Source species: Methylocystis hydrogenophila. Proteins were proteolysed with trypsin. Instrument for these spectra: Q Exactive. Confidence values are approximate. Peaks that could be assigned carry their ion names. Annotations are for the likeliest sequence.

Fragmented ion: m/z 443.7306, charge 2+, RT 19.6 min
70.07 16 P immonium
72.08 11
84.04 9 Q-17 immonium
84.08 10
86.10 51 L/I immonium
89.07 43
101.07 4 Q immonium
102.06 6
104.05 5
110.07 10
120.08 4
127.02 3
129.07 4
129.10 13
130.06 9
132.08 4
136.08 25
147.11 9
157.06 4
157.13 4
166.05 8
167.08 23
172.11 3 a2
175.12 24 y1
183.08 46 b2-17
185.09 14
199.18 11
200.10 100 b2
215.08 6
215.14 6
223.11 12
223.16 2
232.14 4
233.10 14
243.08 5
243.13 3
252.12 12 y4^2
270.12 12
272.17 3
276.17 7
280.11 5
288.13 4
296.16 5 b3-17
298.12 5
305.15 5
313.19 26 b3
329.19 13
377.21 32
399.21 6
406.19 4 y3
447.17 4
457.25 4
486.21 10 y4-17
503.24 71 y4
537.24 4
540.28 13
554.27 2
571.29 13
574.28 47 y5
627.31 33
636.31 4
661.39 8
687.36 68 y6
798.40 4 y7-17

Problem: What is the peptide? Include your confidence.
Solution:
#1 AQLAPAC(+57.02)R	very high

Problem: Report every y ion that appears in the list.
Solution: y1, y3, y4, y5 and y6.